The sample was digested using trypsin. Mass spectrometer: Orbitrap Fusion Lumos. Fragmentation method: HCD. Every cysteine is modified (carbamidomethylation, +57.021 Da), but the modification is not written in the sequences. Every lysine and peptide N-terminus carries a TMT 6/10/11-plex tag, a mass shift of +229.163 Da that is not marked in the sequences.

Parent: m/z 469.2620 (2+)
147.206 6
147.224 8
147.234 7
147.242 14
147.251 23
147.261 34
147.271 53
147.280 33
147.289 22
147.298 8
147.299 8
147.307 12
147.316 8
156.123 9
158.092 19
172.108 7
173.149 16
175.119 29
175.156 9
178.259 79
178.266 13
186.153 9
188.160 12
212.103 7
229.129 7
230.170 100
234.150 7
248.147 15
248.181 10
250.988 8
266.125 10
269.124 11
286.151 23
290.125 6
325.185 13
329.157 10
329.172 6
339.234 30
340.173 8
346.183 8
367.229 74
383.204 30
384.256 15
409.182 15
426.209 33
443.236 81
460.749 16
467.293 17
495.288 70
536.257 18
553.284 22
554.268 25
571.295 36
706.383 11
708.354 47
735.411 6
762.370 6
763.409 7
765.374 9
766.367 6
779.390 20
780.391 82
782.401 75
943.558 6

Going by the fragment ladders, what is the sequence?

The neutral mass of the precursor (m/z 469.2620, 2+) is 936.509 Da.

y series (read from the C-terminus; start 19.018, water plus a proton):
y1 175.119: +156.101 = R
y(n) 346.183: +171.064 = a gap that fits G + N (order open)
y(n) 443.236: +97.053 = P
y(n) 571.295: +128.059 = Q
Remaining mass between the last y ion and MH+: 366.22 = H with the terminal +229.16

The b ions, taken from the N-terminus, build up from a proton (1.007):
b1 367.229: +366.222 = H with the terminal +229.16
b2 495.288: +128.059 = Q
b(n) 706.383: +211.095 = a gap that fits N + P (order open)
b(n) 763.409: +57.026 = G
From the last b ion up to MH+ less water: 156.10 = R

Across the two ladders, b 706.383 to the complement of y 346.183: 114.04 = a mass that would fit N, or G + G

These steps get as far as HQP[gap 114.04]GR, leaving the gaps open.

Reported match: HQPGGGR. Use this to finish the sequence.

Gap 114.04 -> GG (114.043)
The peptide's calculated mass is 936.509 Da.

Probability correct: 99%
Peak assignments: {"158.092": "y1-NH3", "175.119": "y1", "212.103": "int PGG", "230.170": "intact tag", "269.124": "int PGGG", "286.151": "y6(2+)", "325.185": "b4(2+)", "329.157": "y4-NH3", "339.234": "a1", "346.183": "y4", "367.229": "b1", "426.209": "y5-NH3", "443.236": "y5", "460.749": "p-NH3(2+)", "467.293": "a2", "495.288": "b2", "554.268": "y6-NH3", "571.295": "y6", "706.383": "b5", "735.411": "a6", "763.409": "b6"}